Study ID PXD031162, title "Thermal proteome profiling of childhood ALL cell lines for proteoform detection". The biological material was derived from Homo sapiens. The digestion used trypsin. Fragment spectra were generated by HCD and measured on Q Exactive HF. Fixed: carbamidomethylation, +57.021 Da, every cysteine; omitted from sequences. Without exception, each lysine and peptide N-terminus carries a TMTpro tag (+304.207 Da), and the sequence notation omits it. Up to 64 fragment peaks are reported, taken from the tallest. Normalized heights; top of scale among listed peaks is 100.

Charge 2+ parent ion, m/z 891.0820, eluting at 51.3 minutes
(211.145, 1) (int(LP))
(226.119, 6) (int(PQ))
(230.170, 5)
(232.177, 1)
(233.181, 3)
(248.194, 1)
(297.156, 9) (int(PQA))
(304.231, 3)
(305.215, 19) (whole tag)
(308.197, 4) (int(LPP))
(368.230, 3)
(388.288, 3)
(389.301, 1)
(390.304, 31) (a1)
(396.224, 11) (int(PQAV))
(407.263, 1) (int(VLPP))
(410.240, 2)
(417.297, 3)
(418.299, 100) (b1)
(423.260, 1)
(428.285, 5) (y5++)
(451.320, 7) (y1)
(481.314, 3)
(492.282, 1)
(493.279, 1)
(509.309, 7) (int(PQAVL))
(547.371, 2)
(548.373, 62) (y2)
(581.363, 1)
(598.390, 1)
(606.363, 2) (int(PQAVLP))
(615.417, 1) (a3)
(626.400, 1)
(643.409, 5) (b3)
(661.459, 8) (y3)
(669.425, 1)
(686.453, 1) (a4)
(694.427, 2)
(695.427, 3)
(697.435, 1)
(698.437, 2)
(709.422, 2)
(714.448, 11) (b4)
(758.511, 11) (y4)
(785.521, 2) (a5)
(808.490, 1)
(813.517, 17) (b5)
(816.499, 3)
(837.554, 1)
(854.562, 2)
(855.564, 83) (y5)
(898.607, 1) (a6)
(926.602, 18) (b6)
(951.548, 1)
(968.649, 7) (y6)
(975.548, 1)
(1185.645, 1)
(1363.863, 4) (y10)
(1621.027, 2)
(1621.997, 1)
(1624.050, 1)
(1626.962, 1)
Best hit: IPQAVLPPLPK
ID confidence: 99%
Lower-ranked matches: none close
PTMs: only the fixed ones
Molecular formula: C73[13C]14H147N15[15N]4O19
Calculated monoisotopic mass: 1780.1472 Da
Mass error: +1.3 ppm
Explained intensity: 87%
Source protein: Muscleblind-like protein 1 (MBNL1, Q9NR56)
Position in protein: 289-299
Protein's organism: Homo sapiens
Precursor neutral mass: 1780.149 Da